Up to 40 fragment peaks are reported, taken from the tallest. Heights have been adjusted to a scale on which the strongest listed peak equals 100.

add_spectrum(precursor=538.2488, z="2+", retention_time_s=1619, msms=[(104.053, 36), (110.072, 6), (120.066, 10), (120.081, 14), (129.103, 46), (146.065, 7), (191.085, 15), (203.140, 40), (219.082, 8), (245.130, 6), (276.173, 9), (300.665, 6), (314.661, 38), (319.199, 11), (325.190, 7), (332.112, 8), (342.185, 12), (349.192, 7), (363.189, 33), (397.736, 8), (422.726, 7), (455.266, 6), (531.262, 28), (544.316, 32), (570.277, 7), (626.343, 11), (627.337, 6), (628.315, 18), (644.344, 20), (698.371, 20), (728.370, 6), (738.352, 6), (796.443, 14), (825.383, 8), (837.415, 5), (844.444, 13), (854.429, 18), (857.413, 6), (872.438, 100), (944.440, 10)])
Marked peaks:
104.053: M immonium
120.066: y1
120.081: F immonium
191.085: a2
219.082: b2
319.199: y3
728.370: y6
857.413: y7
944.440: y8
What it could be:
1. MSEDFFKAT (likely)

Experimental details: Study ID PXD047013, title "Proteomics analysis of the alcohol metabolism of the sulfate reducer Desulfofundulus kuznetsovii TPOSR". The sample comes from Desulfofundulus sp. TPOSR. The peptides come from proteins digested with trypsin. Measured on Orbitrap Exploris 480 (HCD).